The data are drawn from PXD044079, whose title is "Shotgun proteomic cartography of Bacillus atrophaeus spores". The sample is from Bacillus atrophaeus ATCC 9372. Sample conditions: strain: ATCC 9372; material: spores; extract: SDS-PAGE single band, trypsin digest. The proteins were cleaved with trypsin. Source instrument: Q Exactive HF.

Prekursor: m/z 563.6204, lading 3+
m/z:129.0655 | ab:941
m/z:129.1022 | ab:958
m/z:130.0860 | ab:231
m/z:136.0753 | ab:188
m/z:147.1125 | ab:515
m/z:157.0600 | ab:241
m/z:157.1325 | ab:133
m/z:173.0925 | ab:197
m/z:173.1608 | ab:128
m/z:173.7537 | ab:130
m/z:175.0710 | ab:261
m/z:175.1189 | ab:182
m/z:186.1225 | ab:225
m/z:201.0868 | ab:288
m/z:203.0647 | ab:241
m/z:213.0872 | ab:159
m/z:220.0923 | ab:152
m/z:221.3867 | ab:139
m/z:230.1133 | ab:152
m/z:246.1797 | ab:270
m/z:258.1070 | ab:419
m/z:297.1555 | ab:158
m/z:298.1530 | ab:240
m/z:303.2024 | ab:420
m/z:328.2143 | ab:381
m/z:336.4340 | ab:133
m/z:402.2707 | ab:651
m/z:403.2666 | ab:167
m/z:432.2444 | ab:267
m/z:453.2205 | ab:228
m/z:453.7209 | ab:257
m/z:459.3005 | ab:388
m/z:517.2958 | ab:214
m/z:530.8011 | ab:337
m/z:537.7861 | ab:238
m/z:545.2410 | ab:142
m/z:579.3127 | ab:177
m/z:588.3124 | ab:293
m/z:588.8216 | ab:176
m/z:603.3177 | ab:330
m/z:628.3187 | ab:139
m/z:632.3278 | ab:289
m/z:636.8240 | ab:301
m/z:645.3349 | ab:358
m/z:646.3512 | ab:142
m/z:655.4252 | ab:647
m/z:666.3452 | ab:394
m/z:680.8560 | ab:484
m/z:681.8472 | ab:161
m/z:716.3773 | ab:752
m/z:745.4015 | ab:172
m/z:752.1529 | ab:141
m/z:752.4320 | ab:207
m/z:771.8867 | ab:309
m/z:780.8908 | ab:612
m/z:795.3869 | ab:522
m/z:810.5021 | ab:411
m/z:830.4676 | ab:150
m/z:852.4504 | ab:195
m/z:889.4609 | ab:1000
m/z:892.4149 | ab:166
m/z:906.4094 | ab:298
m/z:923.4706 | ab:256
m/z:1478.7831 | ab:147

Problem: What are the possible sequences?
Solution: GAEAANTGKGSLDDVGVK
Conf.: 99%
Alternatives: none in contention

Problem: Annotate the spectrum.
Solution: 129.0655 = b2, 129.1022 = y1-H2O, 130.0860 = y1-NH3, 147.1125 = y1, 173.0925 = int. AE-CO, 186.1225 = int. GK, 201.0868 = int. AE, 230.1133 = a3, 246.1797 = y2, 258.1070 = b3, 303.2024 = y3, 402.2707 = y4, 517.2958 = y5, 537.7861 = y11²⁺, 579.3127 = y12-H2O²⁺, 588.3124 = y12²⁺, 632.3278 = y6, 636.8240 = y13-NH3²⁺, 645.3349 = y13²⁺, 680.8560 = y14²⁺, 716.3773 = y15²⁺, 745.4015 = y7, 771.8867 = b17²⁺, 780.8908 = y16²⁺, 889.4609 = y9

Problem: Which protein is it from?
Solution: Oligopeptide ABC transporter (Binding lipoprotein) (BATR1942_03350, A0ABM5LUU7), residues 146 to 163.